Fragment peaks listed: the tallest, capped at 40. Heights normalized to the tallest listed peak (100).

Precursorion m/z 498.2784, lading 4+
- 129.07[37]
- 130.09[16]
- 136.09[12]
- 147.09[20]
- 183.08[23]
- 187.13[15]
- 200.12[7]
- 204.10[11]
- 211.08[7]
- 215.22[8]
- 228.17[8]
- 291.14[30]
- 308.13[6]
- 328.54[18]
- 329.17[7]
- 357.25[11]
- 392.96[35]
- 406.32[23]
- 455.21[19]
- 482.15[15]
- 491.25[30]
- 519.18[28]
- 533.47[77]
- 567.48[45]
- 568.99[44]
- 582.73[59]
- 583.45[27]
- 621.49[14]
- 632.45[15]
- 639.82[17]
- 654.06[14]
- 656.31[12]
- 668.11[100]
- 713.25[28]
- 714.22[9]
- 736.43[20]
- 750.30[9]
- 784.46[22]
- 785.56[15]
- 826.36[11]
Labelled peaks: 147.09 [y1 +K]; 204.10 [y2 +G]; 291.14 [y3 +S]; 406.32 [y4 +D]; 519.18 [y5 +I]; 656.31 [y6 +H]; 713.25 [y7 +G]; 357.25 [y7++]; 826.36 [y8 +L]; 533.47 [b10++]; 582.73 [b11++ +V]; 668.11 [b13++ +LG]; 736.43 [b14++ +H]; 567.48 [b16+++ +ID]; 129.07 [y1-H2O]; 187.13 [y2-NH3]; 328.54 [y10+++ or y6++]; 455.21 [b8++ or a4]; 714.22 [y7 isotope]
Top candidate: [Acetyl]-AGRRVNVNVGVLGHIDSGK
How sure: confident
PTMs: acetylation on the N-terminus | Monoisotopic mass: 1989.0868 Da | Mass error: -1.2 ppm | Intensity explained: 62% | From protein: Selenocysteine-specific elongation factor (Eefsec, Q9JHW4) | Order taken from the database: A1-G10

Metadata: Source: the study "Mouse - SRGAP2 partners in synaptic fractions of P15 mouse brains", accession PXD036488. Sample species: Mus musculus. Recorded for this sample: strain: Swiss; material: brain synaptic membrane fraction; time: postnatal day 15; extract: co-immunoprecipitation, on-bead tryptic digest. Proteins were proteolysed with trypsin. How were the spectra acquired? On Orbitrap Fusion, using HCD. Fragment m/z values are accurate only to about 0.5.